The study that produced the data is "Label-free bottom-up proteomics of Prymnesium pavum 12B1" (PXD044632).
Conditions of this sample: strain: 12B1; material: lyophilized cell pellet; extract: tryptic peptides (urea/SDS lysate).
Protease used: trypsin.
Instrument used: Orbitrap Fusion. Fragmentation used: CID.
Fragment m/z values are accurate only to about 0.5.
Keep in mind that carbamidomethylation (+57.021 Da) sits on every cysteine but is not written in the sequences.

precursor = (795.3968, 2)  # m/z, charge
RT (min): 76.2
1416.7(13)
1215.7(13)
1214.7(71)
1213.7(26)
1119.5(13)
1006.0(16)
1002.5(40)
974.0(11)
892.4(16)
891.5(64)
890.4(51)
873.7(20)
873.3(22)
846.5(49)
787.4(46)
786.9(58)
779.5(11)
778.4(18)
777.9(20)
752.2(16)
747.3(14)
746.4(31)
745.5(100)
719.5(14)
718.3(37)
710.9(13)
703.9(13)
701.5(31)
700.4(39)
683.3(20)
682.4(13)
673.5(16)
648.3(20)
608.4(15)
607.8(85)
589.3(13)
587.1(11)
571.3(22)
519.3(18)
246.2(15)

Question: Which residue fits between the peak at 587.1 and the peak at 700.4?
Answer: The gap amounts to 113.3; the matching residue is leucine or isoleucine (L/I) at residue mass 113.1.

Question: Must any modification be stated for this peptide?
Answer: No reportable modification.

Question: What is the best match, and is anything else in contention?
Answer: SGTMPLLGSVQTNER [confident, 99%]

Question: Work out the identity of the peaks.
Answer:
* 519.3 = y4+
* 890.4 = y8+
* 1213.7 = y11+
* 607.8 = y11++
* 752.2 = y14++
* 246.2 = b3+
* 587.1 = b6+
* 700.4 = b7+
* 873.3 = y8-NH3+
* 682.4 = b7-H2O+
* 786.9 = parent-H2O++
* 787.4 = parent-NH3++

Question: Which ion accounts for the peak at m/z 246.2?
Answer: The ion b3+ accounts for m/z 246.2: the first 3 residues (SGT), charge 1+.